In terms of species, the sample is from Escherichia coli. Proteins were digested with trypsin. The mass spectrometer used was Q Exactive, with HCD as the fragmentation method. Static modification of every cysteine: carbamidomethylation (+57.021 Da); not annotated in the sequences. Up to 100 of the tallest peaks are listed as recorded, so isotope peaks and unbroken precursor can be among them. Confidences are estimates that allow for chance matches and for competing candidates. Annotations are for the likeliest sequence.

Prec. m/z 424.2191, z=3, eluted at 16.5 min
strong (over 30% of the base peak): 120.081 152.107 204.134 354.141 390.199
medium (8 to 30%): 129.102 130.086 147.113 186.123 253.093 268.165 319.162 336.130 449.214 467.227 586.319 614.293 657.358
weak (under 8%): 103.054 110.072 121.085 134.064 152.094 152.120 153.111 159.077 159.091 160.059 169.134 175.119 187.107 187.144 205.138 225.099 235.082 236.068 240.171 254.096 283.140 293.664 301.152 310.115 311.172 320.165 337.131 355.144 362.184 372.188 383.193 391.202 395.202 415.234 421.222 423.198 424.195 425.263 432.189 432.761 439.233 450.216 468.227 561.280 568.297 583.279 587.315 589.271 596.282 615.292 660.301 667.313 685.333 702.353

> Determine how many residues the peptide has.
The peptide is 11 residues long.

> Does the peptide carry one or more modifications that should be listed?
Yes, the following: crotonylation on K7.

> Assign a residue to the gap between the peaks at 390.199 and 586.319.
The match is lysine (K) with crotonylation: gap 196.120, residue mass 196.121.

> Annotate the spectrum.
y1	147.113
y2	204.134
y3	319.162
y4	390.199
y5	586.319
y5^2+	293.664
y6	657.358
b2	253.093
b3	354.141
b4	467.227
b5	614.293
b6	685.333
y1-H2O	129.102
y1-NH3	130.086
y2-H2O	186.123
y2-NH3	187.107
y3-H2O	301.152
y4-H2O	372.188
b2-H2O	235.082
b3-H2O	336.130
b4-H2O	449.214
b5-H2O	596.282
a2	225.099
a4	439.233
int(AK[+68.0262]-CO)	240.171
int(AK[+68.0262])	268.165
int(K[+68.0262]AD)	383.193
int(FAK[+68.0262])	415.234
immonium H	110.072
immonium F	120.081
immonium F M+1	121.085
y2 M+1	205.138
b2 M+1	254.096
y3 M+1	320.165
b3-H2O M+1	337.131
b3 M+1	355.144
y4 M+1	391.202
b4-H2O M+1	450.216
b4 M+1	468.227
b5 M+1	615.292

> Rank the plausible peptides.
1) DHTLFAK[+68.0262]ADGK 99%

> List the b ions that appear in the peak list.
b2, b3, b4, b5 and b6.

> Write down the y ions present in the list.
y1, y2, y3, y4, y5 and y6.

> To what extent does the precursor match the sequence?
Computed m/z 424.2191, giving +0.1 ppm error.